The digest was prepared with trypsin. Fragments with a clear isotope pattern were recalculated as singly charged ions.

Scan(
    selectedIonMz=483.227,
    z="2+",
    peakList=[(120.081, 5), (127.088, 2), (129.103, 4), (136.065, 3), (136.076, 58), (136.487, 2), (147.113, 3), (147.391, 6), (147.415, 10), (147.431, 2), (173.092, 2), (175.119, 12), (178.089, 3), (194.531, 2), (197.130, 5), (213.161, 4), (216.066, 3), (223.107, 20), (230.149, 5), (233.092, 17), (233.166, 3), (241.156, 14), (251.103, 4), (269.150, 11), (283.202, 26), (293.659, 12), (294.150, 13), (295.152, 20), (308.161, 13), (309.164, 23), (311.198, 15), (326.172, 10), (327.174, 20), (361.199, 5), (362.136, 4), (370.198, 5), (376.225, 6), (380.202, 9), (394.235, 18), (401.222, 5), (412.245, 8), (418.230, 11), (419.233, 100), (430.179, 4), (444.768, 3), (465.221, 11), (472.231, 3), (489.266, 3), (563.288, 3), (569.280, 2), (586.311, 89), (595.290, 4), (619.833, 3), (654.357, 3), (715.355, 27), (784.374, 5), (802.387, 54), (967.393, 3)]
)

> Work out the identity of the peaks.
136.076 = imm(Y) | 175.119 = y1 | 223.107 = a2 | 233.092 = b2-H2O | 251.103 = b2 | 293.659 = y4 2+ | 361.199 = y2 | 362.136 = b3-H2O | 472.231 = y3-NH3 | 569.280 = y4-NH3 | 586.311 = y4 | 715.355 = y5 | 784.374 = y6-H2O | 802.387 = y6

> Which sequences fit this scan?
1. YSEPQWR - confident, 99%

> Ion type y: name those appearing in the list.
y1, y2, y4, y5 and y6.

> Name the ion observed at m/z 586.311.
The peak at m/z 586.311 is assigned to y4, which represents the last 4 residues (PQWR), charge 1+.

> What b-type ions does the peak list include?
b2.